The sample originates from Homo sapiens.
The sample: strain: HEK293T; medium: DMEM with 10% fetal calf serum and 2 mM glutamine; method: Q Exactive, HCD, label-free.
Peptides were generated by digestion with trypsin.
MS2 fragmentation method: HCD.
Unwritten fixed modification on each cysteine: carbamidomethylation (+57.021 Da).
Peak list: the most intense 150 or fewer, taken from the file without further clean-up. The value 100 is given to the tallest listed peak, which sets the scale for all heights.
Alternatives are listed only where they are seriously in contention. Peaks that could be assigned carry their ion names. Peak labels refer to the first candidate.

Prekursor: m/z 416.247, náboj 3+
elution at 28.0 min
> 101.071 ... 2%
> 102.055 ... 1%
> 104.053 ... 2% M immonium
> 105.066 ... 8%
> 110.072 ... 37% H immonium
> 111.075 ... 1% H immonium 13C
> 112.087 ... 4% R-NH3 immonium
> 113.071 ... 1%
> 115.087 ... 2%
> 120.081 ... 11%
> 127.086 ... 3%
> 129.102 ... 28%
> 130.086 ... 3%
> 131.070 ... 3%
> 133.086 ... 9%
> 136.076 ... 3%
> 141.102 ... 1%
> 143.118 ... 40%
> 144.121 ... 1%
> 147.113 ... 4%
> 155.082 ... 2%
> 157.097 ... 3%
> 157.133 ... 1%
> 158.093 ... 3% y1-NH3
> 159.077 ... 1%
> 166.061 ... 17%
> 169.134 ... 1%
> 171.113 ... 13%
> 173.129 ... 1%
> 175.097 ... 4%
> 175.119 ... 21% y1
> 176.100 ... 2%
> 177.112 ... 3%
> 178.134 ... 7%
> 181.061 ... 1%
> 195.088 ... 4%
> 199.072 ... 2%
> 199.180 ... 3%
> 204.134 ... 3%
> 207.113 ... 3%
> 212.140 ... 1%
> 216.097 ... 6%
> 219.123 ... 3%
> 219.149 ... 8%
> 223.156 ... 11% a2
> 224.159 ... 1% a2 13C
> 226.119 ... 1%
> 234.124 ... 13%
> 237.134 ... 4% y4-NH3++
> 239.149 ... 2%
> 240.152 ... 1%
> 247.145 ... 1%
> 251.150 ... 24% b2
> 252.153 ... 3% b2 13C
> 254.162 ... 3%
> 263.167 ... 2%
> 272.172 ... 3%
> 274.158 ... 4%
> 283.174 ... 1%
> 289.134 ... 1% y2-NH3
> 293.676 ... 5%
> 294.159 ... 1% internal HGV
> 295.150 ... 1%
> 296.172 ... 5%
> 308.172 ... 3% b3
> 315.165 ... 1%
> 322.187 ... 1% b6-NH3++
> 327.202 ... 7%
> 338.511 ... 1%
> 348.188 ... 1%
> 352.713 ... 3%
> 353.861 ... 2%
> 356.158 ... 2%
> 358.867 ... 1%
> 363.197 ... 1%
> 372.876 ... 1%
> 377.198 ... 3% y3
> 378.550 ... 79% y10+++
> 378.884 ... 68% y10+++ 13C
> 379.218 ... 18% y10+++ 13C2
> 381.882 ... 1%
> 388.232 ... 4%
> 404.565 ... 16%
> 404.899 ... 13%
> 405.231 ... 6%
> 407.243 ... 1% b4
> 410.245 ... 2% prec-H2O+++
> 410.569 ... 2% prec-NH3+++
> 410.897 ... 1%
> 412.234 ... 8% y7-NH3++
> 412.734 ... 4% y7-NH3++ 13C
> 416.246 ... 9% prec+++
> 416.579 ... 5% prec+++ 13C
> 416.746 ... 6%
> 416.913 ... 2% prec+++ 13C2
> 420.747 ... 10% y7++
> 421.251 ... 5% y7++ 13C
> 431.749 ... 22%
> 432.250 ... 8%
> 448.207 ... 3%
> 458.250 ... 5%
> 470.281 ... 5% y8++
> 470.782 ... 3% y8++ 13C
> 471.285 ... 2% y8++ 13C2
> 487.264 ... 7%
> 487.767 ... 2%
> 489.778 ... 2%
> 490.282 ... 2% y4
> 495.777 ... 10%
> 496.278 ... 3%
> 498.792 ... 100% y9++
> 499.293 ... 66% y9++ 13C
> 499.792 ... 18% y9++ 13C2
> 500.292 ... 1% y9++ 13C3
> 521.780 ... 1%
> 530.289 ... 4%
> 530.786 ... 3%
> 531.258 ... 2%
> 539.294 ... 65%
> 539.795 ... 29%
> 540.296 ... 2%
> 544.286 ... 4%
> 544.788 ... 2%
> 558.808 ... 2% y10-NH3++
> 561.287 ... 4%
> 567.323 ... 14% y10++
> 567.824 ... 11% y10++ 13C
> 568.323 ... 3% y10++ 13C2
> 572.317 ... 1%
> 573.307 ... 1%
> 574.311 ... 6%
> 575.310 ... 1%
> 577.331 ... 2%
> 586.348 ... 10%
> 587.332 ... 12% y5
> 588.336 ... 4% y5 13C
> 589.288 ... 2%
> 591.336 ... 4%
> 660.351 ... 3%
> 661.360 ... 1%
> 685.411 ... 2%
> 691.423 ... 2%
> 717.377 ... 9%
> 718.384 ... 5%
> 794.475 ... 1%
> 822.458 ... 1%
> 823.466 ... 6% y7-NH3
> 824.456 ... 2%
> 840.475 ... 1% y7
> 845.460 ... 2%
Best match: LHGVPRPLAMR, very high
PTMs: none
Elemental formula: C55H95N19O12S
Theoretical neutral mass: 1245.7128 Da
Bonds covered: 8 of 10
Organism: Homo sapiens
Precursor neutral mass: 1245.719 Da
Residues the ladder does not order: P5-R6, A9-M10